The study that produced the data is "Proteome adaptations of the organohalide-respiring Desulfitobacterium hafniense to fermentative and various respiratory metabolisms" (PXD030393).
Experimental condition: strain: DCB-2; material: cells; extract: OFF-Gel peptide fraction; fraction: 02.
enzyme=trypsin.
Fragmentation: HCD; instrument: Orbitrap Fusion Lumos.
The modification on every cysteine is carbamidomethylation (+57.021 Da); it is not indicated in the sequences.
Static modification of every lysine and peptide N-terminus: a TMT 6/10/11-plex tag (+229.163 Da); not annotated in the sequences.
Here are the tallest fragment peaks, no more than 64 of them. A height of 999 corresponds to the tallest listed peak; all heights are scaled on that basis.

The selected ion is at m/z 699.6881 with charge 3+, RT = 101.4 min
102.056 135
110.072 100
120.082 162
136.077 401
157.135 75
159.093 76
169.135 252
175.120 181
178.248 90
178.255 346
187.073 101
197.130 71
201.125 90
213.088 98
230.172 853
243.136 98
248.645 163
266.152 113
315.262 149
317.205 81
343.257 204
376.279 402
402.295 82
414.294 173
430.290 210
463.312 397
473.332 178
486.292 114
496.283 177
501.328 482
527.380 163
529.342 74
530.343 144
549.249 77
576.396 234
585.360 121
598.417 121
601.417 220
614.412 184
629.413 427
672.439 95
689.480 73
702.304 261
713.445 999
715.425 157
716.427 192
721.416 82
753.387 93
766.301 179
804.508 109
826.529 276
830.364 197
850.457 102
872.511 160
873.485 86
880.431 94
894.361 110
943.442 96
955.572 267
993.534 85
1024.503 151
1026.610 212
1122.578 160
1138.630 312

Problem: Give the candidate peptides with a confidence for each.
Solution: IALADLEAIQGCGM[Oxidation]SM[Oxidation]R
Match probability: 99%
Runners-up: none found

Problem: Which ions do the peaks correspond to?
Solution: b5 713.445 | intact tag 230.172 | b6 826.529 | b7 955.572 | b8 1026.610 | b1 343.257 | y1 175.120 | y7-CH4SO 766.301 | b2 414.294 | b3 527.380 | a1 315.262 | immonium E 102.056 | b4 598.417 | y8-CH4SO 894.361 | y5-CH4SO 549.249

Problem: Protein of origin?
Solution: DNA-3-methyladenine glycosylase II (Dhaf_3244, B8G1L0), residues 76 to 92.

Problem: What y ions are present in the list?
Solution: y1.

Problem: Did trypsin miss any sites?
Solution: Zero.